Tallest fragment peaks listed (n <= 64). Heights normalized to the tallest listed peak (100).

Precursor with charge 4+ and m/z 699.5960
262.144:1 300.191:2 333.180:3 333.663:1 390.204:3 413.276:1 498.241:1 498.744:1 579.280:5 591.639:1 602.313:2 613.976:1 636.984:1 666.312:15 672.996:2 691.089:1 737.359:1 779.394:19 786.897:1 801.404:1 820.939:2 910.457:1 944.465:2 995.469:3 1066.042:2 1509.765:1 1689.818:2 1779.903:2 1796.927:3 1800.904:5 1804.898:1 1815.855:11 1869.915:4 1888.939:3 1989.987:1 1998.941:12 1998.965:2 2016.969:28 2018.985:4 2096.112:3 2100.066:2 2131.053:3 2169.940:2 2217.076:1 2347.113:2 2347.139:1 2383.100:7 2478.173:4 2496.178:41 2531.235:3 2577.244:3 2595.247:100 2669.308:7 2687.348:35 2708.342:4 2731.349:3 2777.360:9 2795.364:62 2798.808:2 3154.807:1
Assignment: SLVLK[+86.0368]FHTVRDEEC[+57.0215]SELSM[+15.9949]VADK
Match probability: 85%
Mods: hydroxyisobutyrylation on K5, carbamidomethylation on C14 and oxidation on M19 | Chemical formula: C119H195N31O42S2 | Calculated monoisotopic mass: 2794.3517 Da | Share of listed intensity explained: 73% | Order not fixed by the main ion series: K5-E13, M19-V20, D22-K23
Assigned peaks:
262.144 1 y2
300.191 2 b3
333.180 3 y3
333.663 1 y6++
390.204 3 y7++
413.276 1 b4
498.241 1 y9++
498.744 1 y9++ 13C
579.280 5 y5
591.639 1 unknown
602.313 2 y6-CH4SO
613.976 1 unknown
636.984 1 unknown
666.312 15 y6
672.996 2 b16+++
691.089 1 unknown
737.359 1 unknown
779.394 19 y7
786.897 1 unknown
801.404 1 unknown
820.939 2 b13++
910.457 1 unknown
944.465 2 b15++
995.469 3 y9
1066.042 2 unknown
1509.765 1 unknown
1689.818 2 unknown
1779.903 2 unknown
1796.927 3 unknown
1800.904 5 b14
1804.898 1 unknown
1815.855 11 unknown
1869.915 4 b15-H2O
1888.939 3 unknown
1989.987 1 unknown
1998.941 12 unknown
1998.965 2 b16-H2O
2016.969 28 b16
2018.985 4 unknown
2096.112 3 unknown
2100.066 2 unknown
2131.053 3 unknown
2169.940 2 unknown
2217.076 1 b18
2347.113 2 b19-NH3
2347.139 1 unknown
2383.100 7 y19
2478.173 4 y20-H2O
2496.178 41 y20
2531.235 3 y21-CH4SO
2577.244 3 y21-H2O
2595.247 100 y21
2669.308 7 unknown
2687.348 35 unknown
2708.342 4 y22
2731.349 3 unknown
2777.360 9 unknown
2795.364 62 precursor
2798.808 2 unknown
3154.807 1 unknown

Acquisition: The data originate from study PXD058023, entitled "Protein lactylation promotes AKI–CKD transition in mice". Sample organism: Mus musculus. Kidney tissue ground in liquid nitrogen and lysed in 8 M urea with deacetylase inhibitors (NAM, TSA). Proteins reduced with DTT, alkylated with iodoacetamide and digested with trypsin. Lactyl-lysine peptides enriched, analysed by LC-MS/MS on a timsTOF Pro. Conditions of this sample: material: kidney. The protease here was trypsin. The peptides were measured on timsTOF Pro. Fragment m/z values are singly charged equivalents where a charge could be assigned, and as recorded otherwise.